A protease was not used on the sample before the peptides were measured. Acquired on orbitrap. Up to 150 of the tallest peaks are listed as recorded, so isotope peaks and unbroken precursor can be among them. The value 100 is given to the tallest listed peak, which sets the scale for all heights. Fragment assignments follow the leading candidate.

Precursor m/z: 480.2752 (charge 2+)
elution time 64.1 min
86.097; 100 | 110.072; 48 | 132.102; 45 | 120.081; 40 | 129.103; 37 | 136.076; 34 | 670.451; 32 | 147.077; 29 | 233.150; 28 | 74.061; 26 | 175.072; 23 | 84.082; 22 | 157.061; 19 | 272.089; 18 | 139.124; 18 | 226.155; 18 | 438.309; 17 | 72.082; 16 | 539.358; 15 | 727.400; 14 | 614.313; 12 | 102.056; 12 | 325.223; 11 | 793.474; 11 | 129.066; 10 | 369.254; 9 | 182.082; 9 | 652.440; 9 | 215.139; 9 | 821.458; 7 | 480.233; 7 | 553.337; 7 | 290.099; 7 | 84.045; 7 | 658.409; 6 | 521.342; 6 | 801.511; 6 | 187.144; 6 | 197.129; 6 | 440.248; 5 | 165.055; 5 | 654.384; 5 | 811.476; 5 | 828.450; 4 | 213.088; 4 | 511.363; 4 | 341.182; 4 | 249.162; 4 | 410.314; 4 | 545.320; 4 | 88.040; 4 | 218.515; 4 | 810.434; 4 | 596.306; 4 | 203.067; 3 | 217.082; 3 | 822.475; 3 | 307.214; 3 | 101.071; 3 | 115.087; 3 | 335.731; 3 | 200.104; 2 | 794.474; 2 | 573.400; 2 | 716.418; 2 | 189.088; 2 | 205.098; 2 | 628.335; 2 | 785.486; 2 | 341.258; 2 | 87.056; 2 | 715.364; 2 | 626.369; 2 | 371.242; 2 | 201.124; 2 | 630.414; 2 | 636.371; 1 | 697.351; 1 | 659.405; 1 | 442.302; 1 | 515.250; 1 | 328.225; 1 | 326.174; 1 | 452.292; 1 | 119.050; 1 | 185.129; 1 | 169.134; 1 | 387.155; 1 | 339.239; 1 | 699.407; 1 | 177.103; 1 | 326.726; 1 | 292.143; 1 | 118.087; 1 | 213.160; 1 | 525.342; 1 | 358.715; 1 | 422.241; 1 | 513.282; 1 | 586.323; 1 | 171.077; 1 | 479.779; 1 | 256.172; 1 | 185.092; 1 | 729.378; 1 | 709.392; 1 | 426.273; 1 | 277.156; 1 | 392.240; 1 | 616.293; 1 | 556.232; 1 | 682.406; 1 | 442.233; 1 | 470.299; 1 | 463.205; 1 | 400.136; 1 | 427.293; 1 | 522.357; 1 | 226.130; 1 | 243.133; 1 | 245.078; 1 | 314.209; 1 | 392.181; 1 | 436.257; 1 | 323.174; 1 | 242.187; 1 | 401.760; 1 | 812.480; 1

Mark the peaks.
mz,ion
132.102,y1
233.150,y2
573.400,y5
670.451,y6
335.731,y6++
785.486,y7
175.072,b2
290.099,b3
387.155,b4
515.250,b5
614.313,b6
727.400,b7
828.450,b8
215.139,y2-H2O
328.225,y3-H2O
427.293,y4-H2O
652.440,y6-H2O
326.726,y6-H2O++
157.061,b2-H2O
272.089,b3-H2O
596.306,b6-H2O
709.392,b7-H2O
810.434,b8-H2O
147.077,a2
586.323,a6
699.407,a7
185.092,internal DP-CO
203.067,internal SD
213.088,internal DP
213.160,internal VL
226.155,internal PK
314.209,internal VLT
325.223,internal PKV
341.182,internal DPK
341.258,internal KVL
438.309,internal PKVL
442.302,internal KVLT
539.358,internal PKVLT
72.082,Imm-V
74.061,Imm-T
84.082,Imm-K-NH3
86.097,Imm-L/I
88.040,Imm-D

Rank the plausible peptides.
SSDPKVLTL
Certainty: almost certain

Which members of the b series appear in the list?
b2, b3, b4, b5, b6, b7 and b8.

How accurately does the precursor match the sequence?
Expected m/z 480.2740; deviation +2.4 ppm.

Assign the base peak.
Peak m/z 86.097 -> Imm-L/I: the immonium ion of leucine or isoleucine.

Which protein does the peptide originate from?
E3 ubiquitin-protein ligase TRIM22 (TRIM22, Q8IYM9), residues 426 to 434.